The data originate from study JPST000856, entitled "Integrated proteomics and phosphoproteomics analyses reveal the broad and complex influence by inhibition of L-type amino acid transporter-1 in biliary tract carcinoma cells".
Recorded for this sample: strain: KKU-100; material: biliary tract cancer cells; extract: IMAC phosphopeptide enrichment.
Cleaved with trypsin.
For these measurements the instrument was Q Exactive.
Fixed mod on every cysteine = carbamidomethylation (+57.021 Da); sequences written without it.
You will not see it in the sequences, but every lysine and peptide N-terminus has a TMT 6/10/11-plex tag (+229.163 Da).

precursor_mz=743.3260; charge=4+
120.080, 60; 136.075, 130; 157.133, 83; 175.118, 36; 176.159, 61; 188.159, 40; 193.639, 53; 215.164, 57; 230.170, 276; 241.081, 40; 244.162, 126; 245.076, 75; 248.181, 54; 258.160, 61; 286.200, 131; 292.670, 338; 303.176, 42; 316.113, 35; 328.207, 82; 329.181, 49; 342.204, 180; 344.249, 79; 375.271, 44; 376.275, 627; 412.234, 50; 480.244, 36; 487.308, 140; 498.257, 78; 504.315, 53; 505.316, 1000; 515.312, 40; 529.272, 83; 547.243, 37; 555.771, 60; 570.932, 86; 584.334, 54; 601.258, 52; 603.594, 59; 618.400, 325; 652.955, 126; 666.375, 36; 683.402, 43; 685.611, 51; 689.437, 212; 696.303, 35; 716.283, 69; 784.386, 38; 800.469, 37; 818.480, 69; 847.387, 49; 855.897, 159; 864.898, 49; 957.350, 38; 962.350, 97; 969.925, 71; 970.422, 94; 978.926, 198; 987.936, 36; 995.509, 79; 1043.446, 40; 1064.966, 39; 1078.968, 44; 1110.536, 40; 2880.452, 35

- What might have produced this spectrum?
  {"RES(ph)VAS(ph)GDDRAEEDMDEAIEK": "99%"}

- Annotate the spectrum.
  b1²⁺ = 193.639, intact tag = 230.170, int. ED = 245.076, b2²⁺ = 258.160, b3-H3PO4²⁺ = 292.670, int. DEA = 316.113, b4-H3PO4²⁺ = 342.204, y1 = 376.275, y2-H2O = 487.308, y2 = 505.316, b2 = 515.312, b8-H3PO4²⁺ = 547.243, b3-H3PO4 = 584.334, y3 = 618.400, b4-H3PO4 = 683.402, y4 = 689.437, y5-H2O = 800.469, y5 = 818.480

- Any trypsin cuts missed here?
  Number missed: 2, directly after R1 and R10.

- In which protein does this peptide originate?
  Microtubule-associated protein 1B (MAP1B, P46821), residues 990 to 1010.

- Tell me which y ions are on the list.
  y1, y2, y3, y4 and y5.

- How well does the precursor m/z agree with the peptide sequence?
  Calculated m/z: 743.3265; error: -0.7 ppm.